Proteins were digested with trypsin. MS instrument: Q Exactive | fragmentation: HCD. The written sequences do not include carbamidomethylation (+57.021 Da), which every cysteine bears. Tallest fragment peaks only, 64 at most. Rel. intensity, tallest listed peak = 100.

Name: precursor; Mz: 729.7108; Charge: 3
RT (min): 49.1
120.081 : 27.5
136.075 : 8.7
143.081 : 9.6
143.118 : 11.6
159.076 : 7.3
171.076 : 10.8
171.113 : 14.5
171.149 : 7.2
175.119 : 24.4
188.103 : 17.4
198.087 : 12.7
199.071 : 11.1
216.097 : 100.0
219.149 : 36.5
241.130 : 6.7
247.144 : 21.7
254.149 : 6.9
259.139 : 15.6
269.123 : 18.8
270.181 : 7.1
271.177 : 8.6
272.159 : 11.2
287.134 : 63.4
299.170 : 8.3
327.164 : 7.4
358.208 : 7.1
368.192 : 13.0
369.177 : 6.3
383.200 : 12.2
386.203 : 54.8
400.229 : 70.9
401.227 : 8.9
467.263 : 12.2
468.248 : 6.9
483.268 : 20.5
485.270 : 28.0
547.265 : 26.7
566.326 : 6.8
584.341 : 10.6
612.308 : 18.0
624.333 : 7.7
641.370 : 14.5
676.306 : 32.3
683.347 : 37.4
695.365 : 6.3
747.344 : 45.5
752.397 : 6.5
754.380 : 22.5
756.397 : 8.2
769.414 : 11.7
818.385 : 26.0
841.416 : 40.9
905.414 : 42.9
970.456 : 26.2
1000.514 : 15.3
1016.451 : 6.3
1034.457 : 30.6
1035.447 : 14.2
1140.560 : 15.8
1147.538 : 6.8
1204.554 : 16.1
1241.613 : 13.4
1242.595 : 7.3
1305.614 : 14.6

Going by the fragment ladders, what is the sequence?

Precursor m/z = 729.7108, charge = 3+, neutral mass = 2186.111 Da.

The y-ion series, read from the C-terminus, with a start of 19.018 (water plus a proton):
y1 175.119: +156.101 = R
y3 400.229: +225.110 = a gap that could be P + Q
y4 547.265: +147.036 = M(+15.99)
y5 676.306: +129.041 = E
y6 747.344: +71.038 = A
y7 818.385: +71.041 = A
y8 905.414: +87.029 = S
y9 1034.457: +129.043 = E
y10 1147.538: +113.081 = L/I
y11 1204.554: +57.016 = G
y12 1305.614: +101.060 = T
From the last y ion to the intact peptide (MH+): 881.50 = a stretch that the mass alone does not identify

Reading the b ions from the N-terminus, with a proton (1.007) as the start:
b2 216.097: +215.090 = a gap that could be N + T, or Q + S
b3 287.134: +71.037 = A
b4 386.203: +99.069 = V
b5 485.270: +99.067 = V
b6 584.341: +99.071 = V
b? 769.414: +185.073 = a gap that could be A + N, or G + Q

b 769.414 plus y 1305.614 differs from the neutral mass plus two protons by 113.10 = L/I

Together the steps give <215.090>AVVV<185.073>LTGLESAAEM(ox)<225.110>R, with each open stretch written as its mass. L stands for leucine or isoleucine, which have the same mass.

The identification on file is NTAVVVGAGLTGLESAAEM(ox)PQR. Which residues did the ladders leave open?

The gap of 215.090 is NT, calculated 215.091.
The gap of 185.073 is GAG, calculated 185.080.
The gap of 225.110 is PQ, calculated 225.111.
Whole peptide: calculated 2186.100 Da, measured 2186.111.

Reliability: 99%
Identified fragments:
| m/z | ion |
|---|---|
| 175.119 | y1 +R |
| 400.229 | y3 +PQ |
| 547.265 | y4 +M(ox) |
| 676.306 | y5 +E |
| 747.344 | y6 +A |
| 818.385 | y7 +A |
| 905.414 | y8 +S |
| 1034.457 | y9 +E |
| 1147.538 | y10 +L |
| 1204.554 | y11 +G |
| 1305.614 | y12 +T |
| 216.097 | b2 +NT |
| 287.134 | b3 +A |
| 386.203 | b4 +V |
| 485.270 | b5 +V |
| 584.341 | b6 +V |
| 769.414 | b9 +GAG |
| 383.200 | y3-NH3 |
| 483.268 | y4-CH4SO |
| 612.308 | y5-CH4SO |
| 683.347 | y6-CH4SO |
| 754.380 | y7-CH4SO |
| 841.416 | y8-CH4SO |
| 970.456 | y9-CH4SO |
| 1016.451 | y9-H2O |
| 1140.560 | y11-CH4SO |
| 1241.613 | y12-CH4SO |
| 198.087 | b2-H2O |
| 199.071 | b2-NH3 |
| 269.123 | b3-H2O |
| 368.192 | b4-H2O |
| 369.177 | b4-NH3 |
| 467.263 | b5-H2O |
| 468.248 | b5-NH3 |
| 566.326 | b6-H2O |
| 624.333 | b7-NH3 |
| 695.365 | b8-NH3 |
| 752.397 | b9-NH3 |
| 188.103 | a2 |
| 259.139 | a3 |
| 358.208 | a4 |
| 143.081 | internal AA |
| 143.118 | internal AV-CO |
| 159.076 | internal TG |
| 171.113 | internal AV |
| 254.149 | internal TAV-H2O |
| 270.181 | internal AVV |
| 272.159 | internal TAV |
| 299.170 | internal GAGL |